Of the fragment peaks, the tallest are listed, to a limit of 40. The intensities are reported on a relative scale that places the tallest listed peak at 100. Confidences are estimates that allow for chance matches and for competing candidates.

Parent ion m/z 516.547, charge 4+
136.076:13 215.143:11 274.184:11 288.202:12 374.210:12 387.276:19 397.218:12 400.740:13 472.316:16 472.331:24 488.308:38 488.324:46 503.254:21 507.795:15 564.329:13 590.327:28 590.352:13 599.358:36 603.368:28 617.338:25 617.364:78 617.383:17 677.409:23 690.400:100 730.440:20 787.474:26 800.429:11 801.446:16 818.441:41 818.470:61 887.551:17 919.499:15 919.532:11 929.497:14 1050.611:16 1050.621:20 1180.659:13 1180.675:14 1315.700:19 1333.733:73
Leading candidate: LKQGHIPIYEPGLETLVR (confident)
PTMs: none
Molecular formula: C95H155N25O26
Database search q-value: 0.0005
Measured neutral mass: 2062.159 Da
Order not shown by the fragments: L1-H5, P7-I8, V17-R18
Explained peaks: 136.076 is imm(Y), 274.184 is y(2), 374.210 is int. PIY, 387.276 is y(3), 488.324 is y(4), 503.254 is int. PIYE, 564.329 is b(5), 590.327 is b(10)^2, 599.358 is y(5)-18, 617.364 is y(5), 677.409 is b(6), 730.440 is y(6), 787.474 is y(7), 887.551 is b(8), 1050.611 is b(9), 1315.700 is b(12)-18, 1333.733 is b(12)

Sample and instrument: Protease: trypsin. The measurements were made on Q Exactive HF.